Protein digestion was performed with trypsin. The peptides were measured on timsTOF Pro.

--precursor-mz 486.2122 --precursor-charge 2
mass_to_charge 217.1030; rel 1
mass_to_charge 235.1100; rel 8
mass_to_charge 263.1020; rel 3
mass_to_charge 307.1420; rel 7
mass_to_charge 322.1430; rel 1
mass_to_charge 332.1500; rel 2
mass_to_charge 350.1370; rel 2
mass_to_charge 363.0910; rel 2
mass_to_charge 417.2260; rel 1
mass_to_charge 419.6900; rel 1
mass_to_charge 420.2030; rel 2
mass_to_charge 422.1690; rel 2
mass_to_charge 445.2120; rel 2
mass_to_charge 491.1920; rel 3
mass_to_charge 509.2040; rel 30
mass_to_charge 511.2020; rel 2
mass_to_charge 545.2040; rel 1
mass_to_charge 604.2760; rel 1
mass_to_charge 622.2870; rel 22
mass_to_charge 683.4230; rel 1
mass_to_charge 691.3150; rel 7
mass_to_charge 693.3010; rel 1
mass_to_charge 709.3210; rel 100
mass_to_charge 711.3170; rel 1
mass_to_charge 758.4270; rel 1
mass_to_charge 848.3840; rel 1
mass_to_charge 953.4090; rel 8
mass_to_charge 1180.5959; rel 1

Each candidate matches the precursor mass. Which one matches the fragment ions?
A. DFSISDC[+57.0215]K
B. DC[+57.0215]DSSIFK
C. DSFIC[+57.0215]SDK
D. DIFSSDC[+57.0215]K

DFSISDC[+57.0215]K, choice A. How many b and y ions does each candidate match? 7 for A, 0 for B, 3 for C and 3 for D.

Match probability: 0.99
Fragment assignments: 235.1100 is a2 | 263.1020 is b2 | 307.1420 is y2 | 322.1430 is a3 | 350.1370 is b3 | 419.6900 is y7-H2O^2+ | 422.1690 is y3 | 445.2120 is b4-H2O | 491.1920 is y4-H2O | 509.2040 is y4 | 604.2760 is y5-H2O | 622.2870 is y5 | 691.3150 is y6-H2O | 709.3210 is y6